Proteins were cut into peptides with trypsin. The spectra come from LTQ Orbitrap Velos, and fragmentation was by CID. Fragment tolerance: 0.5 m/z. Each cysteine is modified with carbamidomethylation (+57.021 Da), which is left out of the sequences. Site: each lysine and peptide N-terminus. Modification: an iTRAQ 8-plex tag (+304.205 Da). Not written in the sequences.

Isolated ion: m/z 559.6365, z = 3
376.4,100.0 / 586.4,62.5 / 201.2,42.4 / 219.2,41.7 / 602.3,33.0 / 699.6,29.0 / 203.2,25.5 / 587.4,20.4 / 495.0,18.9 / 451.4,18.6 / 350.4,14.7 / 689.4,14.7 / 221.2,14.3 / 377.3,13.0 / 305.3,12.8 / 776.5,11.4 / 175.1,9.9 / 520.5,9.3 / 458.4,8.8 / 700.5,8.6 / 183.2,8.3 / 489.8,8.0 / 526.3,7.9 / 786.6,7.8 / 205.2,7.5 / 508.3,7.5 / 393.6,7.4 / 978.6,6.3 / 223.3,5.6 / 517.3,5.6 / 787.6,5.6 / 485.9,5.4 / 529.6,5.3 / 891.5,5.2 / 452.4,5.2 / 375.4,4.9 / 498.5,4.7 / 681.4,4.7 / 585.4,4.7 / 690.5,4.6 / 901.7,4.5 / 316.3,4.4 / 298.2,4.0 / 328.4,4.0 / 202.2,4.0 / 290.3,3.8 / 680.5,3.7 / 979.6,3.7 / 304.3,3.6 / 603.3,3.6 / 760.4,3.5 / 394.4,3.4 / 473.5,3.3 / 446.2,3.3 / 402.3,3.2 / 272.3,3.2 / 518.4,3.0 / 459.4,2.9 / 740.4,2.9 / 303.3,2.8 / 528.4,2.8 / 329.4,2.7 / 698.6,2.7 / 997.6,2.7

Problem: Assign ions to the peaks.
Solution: 175.1 y1; 350.4 y6++; 489.8 b7++; 585.4 y5-NH3; 586.4 y11++; 602.3 y5; 603.3 y5 13C; 699.6 y6; 700.5 y6 13C; 776.5 a5; 891.5 b6; 978.6 b7; 979.6 b7 13C

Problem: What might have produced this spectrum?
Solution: NSSPNSSPRTLGR
Match confidence: 98%

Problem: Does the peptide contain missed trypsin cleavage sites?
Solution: 1, located after R9.